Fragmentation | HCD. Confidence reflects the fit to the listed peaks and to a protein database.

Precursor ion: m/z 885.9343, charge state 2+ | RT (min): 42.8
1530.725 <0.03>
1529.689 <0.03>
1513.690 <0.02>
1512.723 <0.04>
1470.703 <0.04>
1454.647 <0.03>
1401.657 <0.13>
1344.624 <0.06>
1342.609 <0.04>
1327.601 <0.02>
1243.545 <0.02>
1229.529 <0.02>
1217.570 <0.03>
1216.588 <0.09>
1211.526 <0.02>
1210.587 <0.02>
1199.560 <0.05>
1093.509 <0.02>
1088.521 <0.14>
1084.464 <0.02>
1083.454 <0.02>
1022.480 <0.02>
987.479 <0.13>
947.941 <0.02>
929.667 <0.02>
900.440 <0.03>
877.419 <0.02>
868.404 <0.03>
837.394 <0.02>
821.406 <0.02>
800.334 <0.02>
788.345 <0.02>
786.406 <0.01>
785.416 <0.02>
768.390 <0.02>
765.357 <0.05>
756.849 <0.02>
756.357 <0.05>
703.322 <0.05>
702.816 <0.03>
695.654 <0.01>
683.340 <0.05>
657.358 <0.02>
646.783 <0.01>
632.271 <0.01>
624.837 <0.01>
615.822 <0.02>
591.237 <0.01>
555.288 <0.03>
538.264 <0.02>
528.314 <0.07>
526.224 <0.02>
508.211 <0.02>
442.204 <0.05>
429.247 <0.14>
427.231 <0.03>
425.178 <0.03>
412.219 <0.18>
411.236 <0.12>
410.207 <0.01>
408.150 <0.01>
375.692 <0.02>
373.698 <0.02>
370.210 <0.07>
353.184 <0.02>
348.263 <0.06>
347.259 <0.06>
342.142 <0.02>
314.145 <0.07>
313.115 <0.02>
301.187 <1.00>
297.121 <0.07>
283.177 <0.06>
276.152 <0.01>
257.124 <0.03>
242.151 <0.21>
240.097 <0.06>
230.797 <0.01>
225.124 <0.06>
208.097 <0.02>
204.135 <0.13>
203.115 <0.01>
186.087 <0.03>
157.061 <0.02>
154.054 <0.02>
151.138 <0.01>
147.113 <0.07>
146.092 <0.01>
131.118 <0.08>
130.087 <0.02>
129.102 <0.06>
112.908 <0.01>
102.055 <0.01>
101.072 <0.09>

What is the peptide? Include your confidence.
LQQGQQTSDQEVQPGK
Probability correct: 99%
Competing matches: none

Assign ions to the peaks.
ion	m/z
y1	147.113
y2	204.135
y3	301.187
y4	429.247
y5	528.314
y6	657.358
y7	785.416
y8	900.440
y9	987.479
y10	1088.521
y11	1216.588
y12	1344.624
y13	1401.657
y14^2	765.357
b2	242.151
b3	370.210
b4	427.231
b5	555.288
b6	683.340
b11	1243.545
b12	1342.609
b13	1470.703
y1-18	129.102
y1-17	130.087
y3-18	283.177
y4-18	411.236
y4-17	412.219
y7-17	768.390
y8-17^2	442.204
y11-17	1199.560
y12-17	1327.601
y14-18^2	756.357
y14-17^2	756.849
b2-17	225.124
b3-17	353.184
b4-17	410.207
b5-17	538.264
parent-17^2	877.419
internal QG	186.087
internal QQ	257.124
internal QQG	314.145
immonium Q	101.072
immonium E	102.055

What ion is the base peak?
The peak at m/z 301.187 belongs to y3, i.e. the last 3 residues (PGK), charge 1+.